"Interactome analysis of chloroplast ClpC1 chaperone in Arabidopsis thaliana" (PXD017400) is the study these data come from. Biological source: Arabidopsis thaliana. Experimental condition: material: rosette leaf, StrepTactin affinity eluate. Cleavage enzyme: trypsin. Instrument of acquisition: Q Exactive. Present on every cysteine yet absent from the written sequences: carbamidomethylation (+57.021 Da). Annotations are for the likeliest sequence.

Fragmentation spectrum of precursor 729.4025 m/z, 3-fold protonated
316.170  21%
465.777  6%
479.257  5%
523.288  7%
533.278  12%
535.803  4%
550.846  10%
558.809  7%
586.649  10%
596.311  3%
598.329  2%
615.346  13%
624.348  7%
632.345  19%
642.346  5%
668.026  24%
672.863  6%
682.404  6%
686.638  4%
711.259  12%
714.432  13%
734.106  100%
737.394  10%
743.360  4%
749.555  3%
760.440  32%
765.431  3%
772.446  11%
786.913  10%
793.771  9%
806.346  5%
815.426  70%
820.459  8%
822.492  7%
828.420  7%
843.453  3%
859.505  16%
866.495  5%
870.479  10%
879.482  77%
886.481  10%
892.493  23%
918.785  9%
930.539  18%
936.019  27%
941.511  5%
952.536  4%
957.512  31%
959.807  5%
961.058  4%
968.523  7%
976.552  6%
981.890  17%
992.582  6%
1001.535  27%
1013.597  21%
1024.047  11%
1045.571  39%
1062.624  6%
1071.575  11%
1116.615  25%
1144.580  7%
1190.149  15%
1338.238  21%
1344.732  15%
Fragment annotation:
- 533.278: y5
- 632.345: y6
- 760.440: y7
- 859.505: y8
- 930.539: y9
- 465.777: y9(2+)
- 1045.571: y10
- 523.288: y10(2+)
- 1116.615: y11
- 558.809: y11(2+)
- 615.346: y12(2+)
- 1344.732: y13
- 672.863: y13(2+)
- 737.394: y14(2+)
- 786.913: y15(2+)
- 815.426: y16(2+)
- 879.482: y17(2+)
- 936.019: y18(2+)
- 624.348: y18(3+)
- 1001.535: y19(2+)
- 668.026: y19(3+)
- 316.170: b3
- 957.512: b9
- 479.257: b9(2+)
- 535.803: b10(2+)
- 870.479: y17-H2O(2+)
Putative IDs:
1. ALMLKGVEDLADAVKVTMGPK (0.99)
Modifications: none
Calculated mass: 2185.1850 Da
Neutral mass: 2185.186 Da
Order not fixed by the main ion series: A1-L2, T17-K21